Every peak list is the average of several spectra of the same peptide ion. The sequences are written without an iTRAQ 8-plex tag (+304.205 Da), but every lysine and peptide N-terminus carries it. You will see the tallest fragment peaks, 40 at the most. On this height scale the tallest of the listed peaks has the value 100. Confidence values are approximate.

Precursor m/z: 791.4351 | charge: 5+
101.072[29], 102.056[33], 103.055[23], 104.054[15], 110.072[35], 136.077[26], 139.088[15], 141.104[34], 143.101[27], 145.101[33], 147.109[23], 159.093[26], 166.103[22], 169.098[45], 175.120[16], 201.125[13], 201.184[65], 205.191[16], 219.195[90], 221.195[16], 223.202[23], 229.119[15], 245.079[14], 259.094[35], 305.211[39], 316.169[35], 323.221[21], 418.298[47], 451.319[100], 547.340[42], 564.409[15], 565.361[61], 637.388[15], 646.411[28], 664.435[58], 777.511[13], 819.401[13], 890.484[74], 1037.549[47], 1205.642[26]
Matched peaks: y1 451.319, y2 565.361, y3 664.435, y4 777.511, b1 418.298, b2 547.340, b3 646.411, b5 890.484, b6 1037.549, b8 1205.642, internal FPA 316.169, immonium Q 101.072, immonium E 102.056, cleaved tag 305.211
Candidates, best first:
* IEVEDFPAFILVDDKGNDFFQQIVNK, good, 90%
Calculated monoisotopic mass: 3952.1390 Da
Bonds covered: 10 of 25
Source protein: Fumarate hydratase class I, anaerobic (fumB, P14407)
Position in protein: 516-541
Taxon: Escherichia coli

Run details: Material from Escherichia coli was analysed. Fragmented using HCD.